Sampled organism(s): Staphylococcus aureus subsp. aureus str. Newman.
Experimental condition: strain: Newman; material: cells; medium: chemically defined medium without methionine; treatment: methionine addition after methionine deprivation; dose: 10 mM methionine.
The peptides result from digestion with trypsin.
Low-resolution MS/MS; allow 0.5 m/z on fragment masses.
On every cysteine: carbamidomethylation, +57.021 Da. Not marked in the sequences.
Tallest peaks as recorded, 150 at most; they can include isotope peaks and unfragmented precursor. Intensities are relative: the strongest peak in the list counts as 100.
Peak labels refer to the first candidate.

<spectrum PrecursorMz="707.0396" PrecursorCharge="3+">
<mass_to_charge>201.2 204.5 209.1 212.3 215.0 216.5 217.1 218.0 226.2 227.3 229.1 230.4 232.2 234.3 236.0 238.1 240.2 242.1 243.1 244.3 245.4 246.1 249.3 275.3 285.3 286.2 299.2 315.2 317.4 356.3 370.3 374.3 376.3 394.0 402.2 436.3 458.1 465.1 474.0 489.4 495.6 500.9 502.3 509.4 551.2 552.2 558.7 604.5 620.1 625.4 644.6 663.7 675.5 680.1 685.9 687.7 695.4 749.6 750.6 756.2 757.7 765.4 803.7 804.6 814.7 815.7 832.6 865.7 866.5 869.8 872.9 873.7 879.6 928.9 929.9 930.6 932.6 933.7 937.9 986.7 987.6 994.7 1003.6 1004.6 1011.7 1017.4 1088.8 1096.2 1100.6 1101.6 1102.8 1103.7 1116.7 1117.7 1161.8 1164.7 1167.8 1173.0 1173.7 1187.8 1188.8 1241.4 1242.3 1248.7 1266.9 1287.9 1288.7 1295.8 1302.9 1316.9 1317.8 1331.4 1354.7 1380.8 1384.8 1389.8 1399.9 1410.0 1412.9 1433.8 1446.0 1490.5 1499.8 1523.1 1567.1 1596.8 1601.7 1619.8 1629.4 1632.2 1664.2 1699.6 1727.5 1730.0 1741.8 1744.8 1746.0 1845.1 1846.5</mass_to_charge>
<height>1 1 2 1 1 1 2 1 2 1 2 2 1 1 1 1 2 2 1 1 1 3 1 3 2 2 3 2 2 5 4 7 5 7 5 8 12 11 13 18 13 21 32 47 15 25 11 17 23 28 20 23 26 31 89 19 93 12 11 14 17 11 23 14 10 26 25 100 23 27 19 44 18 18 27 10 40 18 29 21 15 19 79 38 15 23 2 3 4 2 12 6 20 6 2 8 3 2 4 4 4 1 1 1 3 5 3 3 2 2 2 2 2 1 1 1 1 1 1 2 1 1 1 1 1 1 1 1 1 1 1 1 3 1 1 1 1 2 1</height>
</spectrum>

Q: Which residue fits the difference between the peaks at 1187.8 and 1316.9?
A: Gap 129.1: glutamate (E), residue mass 129.0.

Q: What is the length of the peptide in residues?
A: A total of 19 residues.

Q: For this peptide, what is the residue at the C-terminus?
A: The residue is lysine (K).

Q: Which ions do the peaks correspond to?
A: y2 (275.3), y3 (376.3), y4 (489.4), y5 (604.5), y6 (675.5), y7 (803.7), y8 (932.6), y9 (1003.6), y9++ (502.3), y10 (1102.8), y10++ (552.2), y11 (1173.7), y12 (1287.9), y12++ (644.6), y14++ (757.7), y16++ (865.7), y17++ (929.9), y18++ (986.7), b4++ (246.1), b7 (832.6), b8++ (474.0), b9 (1017.4), b9++ (509.4), b10 (1116.7), b10++ (558.7), b11 (1187.8), b12 (1316.9), b16++ (872.9), b14-H2O++ (749.6), y7 iso1 (804.6), y8 iso1 (933.7), y9 iso1 (1004.6), y10 iso1 (1103.7), b10 iso1 (1117.7), y12 iso1 (1288.7), b12 iso1 (1317.8)

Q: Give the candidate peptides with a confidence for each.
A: M(+15.99)NKTDLINAVAEQADLTKK
Confidence: very high, 99%

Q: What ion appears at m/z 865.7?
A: The signal at m/z 865.7 corresponds to y16++, namely the last 16 residues (TDLINAVAEQADLTKK), charge 2+.

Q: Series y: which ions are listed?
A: y2, y3, y4, y5, y6, y7, y8, y9, y10, y11, y12, y14, y16, y17 and y18.

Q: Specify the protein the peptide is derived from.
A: DNA-binding protein HU (hup, Q99U17), residues 1 to 19.